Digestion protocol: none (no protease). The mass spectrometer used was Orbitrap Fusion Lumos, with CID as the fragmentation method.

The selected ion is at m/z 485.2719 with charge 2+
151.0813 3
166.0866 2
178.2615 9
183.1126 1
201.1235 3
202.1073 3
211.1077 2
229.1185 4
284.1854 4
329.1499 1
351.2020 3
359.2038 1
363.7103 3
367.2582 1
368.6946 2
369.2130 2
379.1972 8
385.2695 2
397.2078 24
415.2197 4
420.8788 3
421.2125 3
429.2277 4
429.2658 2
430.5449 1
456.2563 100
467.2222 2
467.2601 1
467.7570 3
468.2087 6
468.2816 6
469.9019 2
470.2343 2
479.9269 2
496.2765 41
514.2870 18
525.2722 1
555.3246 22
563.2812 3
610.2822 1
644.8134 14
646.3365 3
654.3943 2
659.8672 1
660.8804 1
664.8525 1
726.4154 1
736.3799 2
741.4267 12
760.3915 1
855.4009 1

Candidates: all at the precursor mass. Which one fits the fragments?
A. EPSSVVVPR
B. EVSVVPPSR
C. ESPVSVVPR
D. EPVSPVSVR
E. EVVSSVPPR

B. Match counts for b and y ions: 0 for A, 8 for B, 0 for C, 0 for D and 4 for E.

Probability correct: 99%
Annotated peaks: 456.2563 is y4, 496.2765 is b5-H2O, 397.2078 is b4-H2O, 555.3246 is y5, 514.2870 is b5, 741.4267 is y7, 229.1185 is b2, 415.2197 is b4, 201.1235 is a2, 654.3943 is y6, 211.1077 is b2-H2O, 359.2038 is y3